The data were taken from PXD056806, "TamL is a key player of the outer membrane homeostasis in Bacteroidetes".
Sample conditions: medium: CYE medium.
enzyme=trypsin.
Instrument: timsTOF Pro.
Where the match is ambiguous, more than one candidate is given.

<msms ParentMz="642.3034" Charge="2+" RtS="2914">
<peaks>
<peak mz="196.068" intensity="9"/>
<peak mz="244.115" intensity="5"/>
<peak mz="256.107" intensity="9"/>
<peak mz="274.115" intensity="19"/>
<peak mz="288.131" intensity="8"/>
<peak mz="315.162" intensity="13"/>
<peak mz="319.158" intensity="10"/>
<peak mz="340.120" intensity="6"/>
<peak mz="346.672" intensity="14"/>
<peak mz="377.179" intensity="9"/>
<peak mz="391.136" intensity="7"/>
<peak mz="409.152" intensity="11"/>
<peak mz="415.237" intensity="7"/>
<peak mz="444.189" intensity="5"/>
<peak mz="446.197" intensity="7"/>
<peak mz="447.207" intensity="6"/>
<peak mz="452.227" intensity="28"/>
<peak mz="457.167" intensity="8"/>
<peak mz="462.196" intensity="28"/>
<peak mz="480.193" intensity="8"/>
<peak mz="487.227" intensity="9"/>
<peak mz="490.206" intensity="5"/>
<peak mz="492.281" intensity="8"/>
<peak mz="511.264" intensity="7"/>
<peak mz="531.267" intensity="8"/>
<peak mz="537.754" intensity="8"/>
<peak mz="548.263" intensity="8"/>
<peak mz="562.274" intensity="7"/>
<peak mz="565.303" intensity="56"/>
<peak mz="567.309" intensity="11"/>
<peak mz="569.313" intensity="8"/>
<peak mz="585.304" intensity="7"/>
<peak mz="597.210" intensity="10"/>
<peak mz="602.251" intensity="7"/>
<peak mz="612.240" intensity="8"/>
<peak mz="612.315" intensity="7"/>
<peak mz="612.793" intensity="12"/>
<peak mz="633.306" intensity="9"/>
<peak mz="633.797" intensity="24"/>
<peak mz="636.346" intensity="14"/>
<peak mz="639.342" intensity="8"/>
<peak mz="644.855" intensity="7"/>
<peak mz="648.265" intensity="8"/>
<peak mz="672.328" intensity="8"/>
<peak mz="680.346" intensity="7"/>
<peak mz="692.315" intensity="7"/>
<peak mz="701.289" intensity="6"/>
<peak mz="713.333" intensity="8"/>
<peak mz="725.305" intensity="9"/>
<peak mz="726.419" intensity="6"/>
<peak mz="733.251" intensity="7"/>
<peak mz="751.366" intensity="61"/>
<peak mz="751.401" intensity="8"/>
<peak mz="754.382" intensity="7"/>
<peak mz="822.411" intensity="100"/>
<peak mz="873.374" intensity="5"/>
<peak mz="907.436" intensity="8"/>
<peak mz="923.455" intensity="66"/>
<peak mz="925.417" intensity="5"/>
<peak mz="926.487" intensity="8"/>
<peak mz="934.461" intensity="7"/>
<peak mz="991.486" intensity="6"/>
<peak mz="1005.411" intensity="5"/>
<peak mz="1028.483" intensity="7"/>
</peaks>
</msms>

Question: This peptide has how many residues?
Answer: Its length is 11 residues.

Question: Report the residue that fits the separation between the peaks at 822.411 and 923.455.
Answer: Observed 101.044, residue mass 101.048, matched to threonine (T).

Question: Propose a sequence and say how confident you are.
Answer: {"SSWTADALYNR": 0.99}

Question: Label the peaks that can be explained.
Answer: internal WT at 288.131, b4-H2O at 444.189, y3 at 452.227, b4 at 462.196, y4 at 565.303, precursor-H2O++ at 633.306, precursor-NH3++ at 633.797, y5 at 636.346, b6 at 648.265, b7-H2O at 701.289, y6 at 751.366, y7 at 822.411, y8 at 923.455

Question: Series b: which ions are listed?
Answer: b4 and b6.

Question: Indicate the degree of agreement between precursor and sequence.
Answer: That is an error of -1.5 ppm, since the calculated m/z is 642.3044.

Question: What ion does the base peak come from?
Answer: The ion at m/z 822.411 is y7, corresponding to the last 7 residues (ADALYNR), charge 1+.